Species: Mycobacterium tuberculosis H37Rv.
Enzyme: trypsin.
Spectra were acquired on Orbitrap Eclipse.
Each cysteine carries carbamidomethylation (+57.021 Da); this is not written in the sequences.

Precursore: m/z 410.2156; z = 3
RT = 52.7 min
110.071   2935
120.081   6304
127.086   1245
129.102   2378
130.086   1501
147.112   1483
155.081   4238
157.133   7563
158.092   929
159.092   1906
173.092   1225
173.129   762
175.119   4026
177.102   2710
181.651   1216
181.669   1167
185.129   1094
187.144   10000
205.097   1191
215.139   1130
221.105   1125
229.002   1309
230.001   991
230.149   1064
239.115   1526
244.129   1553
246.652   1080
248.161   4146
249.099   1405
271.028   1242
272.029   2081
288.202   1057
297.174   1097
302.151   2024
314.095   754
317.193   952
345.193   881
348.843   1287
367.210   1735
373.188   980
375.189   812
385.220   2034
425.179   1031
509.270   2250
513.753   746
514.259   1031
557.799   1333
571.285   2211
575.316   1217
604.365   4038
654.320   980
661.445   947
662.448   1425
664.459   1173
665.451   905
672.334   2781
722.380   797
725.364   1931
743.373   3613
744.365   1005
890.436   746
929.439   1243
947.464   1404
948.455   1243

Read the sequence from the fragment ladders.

The precursor m/z of 410.2156 at charge 3+ translates to a neutral mass of 1227.625 Da.

y series, read from the C-terminus, starting from water plus a proton (19.018):
y1 147.112: +128.094 = K
y2 248.161: +101.049 = T
y3 385.220: +137.059 = H
y4 514.259: +129.039 = E
y5 571.285: +57.026 = G
y6 672.334: +101.049 = T
y7 743.373: +71.039 = A
y8 890.436: +147.063 = F
y9 947.464: +57.028 = G
The gap from the last y ion to the whole peptide (MH+) is 281.17, which corresponds to residues left unassigned

Reading, N- to C-terminus: [281.17]GFATGEHTK (unresolved stretches are given as masses).

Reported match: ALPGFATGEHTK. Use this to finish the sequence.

281.17 Da is ALP, whose residues add up to 281.174.
Peptide mass: 1227.625 Da (calculated).

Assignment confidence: 99%
Ions assigned: {"immonium H": 110.071, "immonium F": 120.081, "y1-H2O": 129.102, "y1-NH3": 130.086, "y1": 147.112, "a2": 157.133, "b2": 185.129, "y2-H2O": 230.149, "y2": 248.161, "PGF internal": 302.151, "y10³⁺": 348.843, "y3-H2O": 367.210, "PGFA internal": 373.188, "y3": 385.220, "TGEH internal": 425.179, "y10-H2O²⁺": 513.753, "y4": 514.259, "y5": 571.285, "y6-H2O": 654.320, "y6": 672.334, "y7-H2O": 725.364, "y7": 743.373, "y8": 890.436, "y9-H2O": 929.439, "y9": 947.464}